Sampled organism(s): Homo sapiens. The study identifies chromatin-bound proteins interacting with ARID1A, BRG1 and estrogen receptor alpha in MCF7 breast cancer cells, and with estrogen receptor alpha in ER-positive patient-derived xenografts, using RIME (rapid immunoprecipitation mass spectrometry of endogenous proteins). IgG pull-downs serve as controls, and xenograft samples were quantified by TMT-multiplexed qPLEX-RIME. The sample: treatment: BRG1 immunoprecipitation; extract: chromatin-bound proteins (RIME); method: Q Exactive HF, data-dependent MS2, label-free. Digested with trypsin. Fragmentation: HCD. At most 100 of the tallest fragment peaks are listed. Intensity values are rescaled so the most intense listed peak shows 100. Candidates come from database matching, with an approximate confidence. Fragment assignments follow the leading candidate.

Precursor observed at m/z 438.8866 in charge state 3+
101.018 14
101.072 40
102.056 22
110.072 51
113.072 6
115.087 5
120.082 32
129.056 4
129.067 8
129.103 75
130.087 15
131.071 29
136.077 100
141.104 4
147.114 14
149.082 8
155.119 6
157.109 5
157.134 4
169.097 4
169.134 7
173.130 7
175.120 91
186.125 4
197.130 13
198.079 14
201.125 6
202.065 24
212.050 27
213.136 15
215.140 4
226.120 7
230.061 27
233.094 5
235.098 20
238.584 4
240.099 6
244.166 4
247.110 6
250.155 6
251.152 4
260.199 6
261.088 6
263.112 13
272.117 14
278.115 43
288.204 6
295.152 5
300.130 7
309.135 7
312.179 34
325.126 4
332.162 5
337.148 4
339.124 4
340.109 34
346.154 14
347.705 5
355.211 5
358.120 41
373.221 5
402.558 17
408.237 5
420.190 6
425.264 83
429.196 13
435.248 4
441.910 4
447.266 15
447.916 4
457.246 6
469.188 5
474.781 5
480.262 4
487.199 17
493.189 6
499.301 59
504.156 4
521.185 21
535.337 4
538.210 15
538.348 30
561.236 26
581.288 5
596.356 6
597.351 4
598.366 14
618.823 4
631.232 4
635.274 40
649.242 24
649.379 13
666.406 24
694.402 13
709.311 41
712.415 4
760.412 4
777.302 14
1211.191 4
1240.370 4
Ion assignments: y1 at 175.120; y2 at 312.179; y3 at 425.264; y3++ at 213.136; y4 at 538.348; y5 at 666.406; b5++ at 325.126; b6 at 777.302; y1-H2O at 157.109; y2-NH3 at 295.152; y3-NH3 at 408.237; y5-NH3 at 649.379; immonium Q at 101.072; immonium E at 102.056; immonium H at 110.072
Candidates:
1. HMHENQIIHR (90%)
Mods: none | Matched intensity: 27% | Bonds covered: 5 of 9 | Organism: Homo sapiens